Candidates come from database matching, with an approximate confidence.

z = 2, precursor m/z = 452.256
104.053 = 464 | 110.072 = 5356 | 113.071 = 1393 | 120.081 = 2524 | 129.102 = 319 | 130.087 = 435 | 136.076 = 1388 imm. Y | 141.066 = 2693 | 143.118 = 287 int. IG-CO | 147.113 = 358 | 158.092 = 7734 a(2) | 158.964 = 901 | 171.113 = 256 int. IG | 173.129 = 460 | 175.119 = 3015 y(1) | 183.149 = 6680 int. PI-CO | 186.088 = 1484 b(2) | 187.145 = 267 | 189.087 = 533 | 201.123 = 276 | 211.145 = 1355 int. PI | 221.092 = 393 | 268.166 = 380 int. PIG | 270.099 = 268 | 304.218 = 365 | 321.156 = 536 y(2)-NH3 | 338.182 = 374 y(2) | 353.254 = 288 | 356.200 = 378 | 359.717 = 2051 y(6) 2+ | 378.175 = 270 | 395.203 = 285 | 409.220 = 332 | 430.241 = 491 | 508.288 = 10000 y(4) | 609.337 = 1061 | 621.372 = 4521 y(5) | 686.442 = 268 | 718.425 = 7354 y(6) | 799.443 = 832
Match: NAPIGLYR (secure)
PTMs: none
Molecular formula: C41H66N12O11
Matched intensity: 69%
Protein match: Protein-glutamine gamma-glutamyltransferase 2 (TGM2, P21980)
Protein positions: 109-116
Taxon: Homo sapiens
Residues whose order the peaks leave open: N1-A2, G5-L6

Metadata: Sample: Homo sapiens. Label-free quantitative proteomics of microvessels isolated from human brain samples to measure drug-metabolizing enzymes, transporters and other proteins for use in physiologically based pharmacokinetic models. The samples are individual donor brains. Cleaved with trypsin. Instrument: Q Exactive HF (fragmentation by HCD).